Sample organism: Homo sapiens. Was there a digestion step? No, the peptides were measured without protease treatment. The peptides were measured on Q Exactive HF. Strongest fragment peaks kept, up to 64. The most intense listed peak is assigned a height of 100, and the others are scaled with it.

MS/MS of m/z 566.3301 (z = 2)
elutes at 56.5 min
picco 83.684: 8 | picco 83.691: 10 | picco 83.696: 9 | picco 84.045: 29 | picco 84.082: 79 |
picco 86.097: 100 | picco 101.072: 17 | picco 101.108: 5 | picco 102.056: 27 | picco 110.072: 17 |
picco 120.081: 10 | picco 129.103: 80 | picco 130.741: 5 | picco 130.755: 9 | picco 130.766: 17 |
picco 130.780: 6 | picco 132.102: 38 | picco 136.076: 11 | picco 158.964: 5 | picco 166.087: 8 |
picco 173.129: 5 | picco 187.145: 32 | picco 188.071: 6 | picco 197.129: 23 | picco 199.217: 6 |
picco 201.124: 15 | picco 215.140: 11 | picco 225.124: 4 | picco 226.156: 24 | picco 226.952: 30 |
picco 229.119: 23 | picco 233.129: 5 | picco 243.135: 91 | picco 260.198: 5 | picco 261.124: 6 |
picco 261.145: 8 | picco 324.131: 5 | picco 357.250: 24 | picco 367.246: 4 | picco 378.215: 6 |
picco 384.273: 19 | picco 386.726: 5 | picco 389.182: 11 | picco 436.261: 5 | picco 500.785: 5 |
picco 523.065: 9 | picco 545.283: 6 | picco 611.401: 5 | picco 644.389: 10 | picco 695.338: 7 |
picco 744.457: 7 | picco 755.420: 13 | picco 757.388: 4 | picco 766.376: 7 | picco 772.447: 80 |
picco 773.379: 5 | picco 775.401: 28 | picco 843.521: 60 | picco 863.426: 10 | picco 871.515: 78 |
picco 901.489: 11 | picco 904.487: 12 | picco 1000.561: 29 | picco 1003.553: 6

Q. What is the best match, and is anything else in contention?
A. KVRPYQVEL 0.99

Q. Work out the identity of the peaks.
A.
immonium E-H2O 84.045
immonium K-NH3 84.082
immonium L/I 86.097
immonium Q 101.072
a1 101.108
immonium E 102.056
y1 132.102
immonium Y 136.076
int. VE-CO 201.124
int. VE 229.119
int. PY-CO 233.129
y2-H2O 243.135
int. PY 261.124
y2 261.145
b3-NH3 367.246
b6-NH3++ 378.215
b3 384.273
b6++ 386.726
int. PYQ 389.182
b7++ 436.261
b8++ 500.785
int. RPYQ 545.283
b5 644.389
a6 744.457
b6-NH3 755.420
b6 772.447
a7 843.521
b7 871.515
y7 904.487
b8 1000.561
y8 1003.553

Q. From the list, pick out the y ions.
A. y1, y2, y7 and y8.

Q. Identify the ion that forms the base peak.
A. m/z 86.097 = immonium L/I; the immonium ion of leucine or isoleucine.

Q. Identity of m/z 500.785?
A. m/z 500.785 = b8++; the first 8 residues (KVRPYQVE), charge 2+.